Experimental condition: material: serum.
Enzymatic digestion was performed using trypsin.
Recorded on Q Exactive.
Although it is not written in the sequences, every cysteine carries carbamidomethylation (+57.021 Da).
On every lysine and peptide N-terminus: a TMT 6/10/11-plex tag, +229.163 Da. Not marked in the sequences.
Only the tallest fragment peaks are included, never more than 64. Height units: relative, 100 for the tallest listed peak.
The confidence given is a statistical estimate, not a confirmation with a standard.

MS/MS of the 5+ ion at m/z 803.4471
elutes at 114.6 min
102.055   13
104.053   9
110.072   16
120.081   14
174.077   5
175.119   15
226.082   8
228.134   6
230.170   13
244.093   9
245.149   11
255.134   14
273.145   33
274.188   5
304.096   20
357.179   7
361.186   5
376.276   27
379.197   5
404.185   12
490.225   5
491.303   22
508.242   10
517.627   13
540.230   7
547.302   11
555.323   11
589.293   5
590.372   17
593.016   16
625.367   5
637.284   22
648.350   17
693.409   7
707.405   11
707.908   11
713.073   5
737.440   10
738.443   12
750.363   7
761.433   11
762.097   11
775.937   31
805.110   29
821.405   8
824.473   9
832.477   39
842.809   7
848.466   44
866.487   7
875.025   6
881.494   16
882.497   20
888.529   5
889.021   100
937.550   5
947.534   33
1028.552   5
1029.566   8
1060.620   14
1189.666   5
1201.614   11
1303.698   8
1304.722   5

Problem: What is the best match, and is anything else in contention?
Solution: VLENTFRPQVHLLPPPSEELALNELVSLTCLVR 0.99

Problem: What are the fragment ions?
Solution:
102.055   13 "imm E"
104.053   9 "?"
110.072   16 "imm H"
120.081   14 "imm F"
174.077   5 "?"
175.119   15 "y1"
226.082   8 "int(EN-H2O)"
228.134   6 "int(QV)"
230.170   13 "tag ion"
244.093   9 "int(EN)"
245.149   11 "?"
255.134   14 "?"
273.145   33 "?"
274.188   5 "y2"
304.096   20 "?"
357.179   7 "int(LEN)"
361.186   5 "?"
376.276   27 "?"
379.197   5 "int(PPPS)"
404.185   12 "?"
490.225   5 "?"
491.303   22 "?"
508.242   10 "int(PPPSE)"
517.627   13 "b11+++"
540.230   7 "int(PPSEE)"
547.302   11 "y4"
555.323   11 "b12+++"
589.293   5 "?"
590.372   17 "?"
593.016   16 "b13+++"
625.367   5 "b14+++"
637.284   22 "int(PPPSEE)"
648.350   17 "y5"
693.409   7 "?"
707.405   11 "b10++"
707.908   11 "b10++ isotope"
713.073   5 "?"
737.440   10 "?"
738.443   12 "?"
750.363   7 "?"
761.433   11 "y6"
762.097   11 "b18+++"
775.937   31 "b11++"
805.110   29 "b19+++"
821.405   8 "?"
824.473   9 "?"
832.477   39 "b12++"
842.809   7 "b20+++"
848.466   44 "y7"
866.487   7 "b21+++"
875.025   6 "?"
881.494   16 "?"
882.497   20 "?"
888.529   5 "?"
889.021   100 "b13++"
937.550   5 "b14++"
947.534   33 "y8"
1028.552   5 "?"
1029.566   8 "?"
1060.620   14 "y9"
1189.666   5 "y10"
1201.614   11 "?"
1303.698   8 "y11"
1304.722   5 "?"